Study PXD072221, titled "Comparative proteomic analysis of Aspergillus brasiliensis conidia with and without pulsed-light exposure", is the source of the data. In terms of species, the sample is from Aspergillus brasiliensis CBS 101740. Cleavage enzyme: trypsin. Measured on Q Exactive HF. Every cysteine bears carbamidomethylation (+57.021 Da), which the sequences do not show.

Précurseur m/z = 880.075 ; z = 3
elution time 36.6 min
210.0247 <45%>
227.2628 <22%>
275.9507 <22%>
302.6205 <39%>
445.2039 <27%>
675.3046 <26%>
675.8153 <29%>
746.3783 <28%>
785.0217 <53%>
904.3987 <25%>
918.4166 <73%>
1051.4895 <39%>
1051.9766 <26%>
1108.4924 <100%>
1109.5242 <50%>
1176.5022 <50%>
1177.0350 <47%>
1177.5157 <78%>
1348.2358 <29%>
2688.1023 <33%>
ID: VWHDEASRAPEAIEEGDESQGLGR
Reliability: 90%
Modified residues: none; Formula: C110H168N34O42; Matched intensity: 45%; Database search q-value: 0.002; Taxon: Aspergillus brasiliensis; Stretches of unproven order: V1-W2, D4-A12, G16-D17, E18-R24
Fragment assignments:
675.3046 → b12(2+)
746.3783 → y7
785.0217 → y22(3+)
918.4166 → y9
1108.4924 → y21(2+)
1176.5022 → y11
1177.0350 → y22(2+)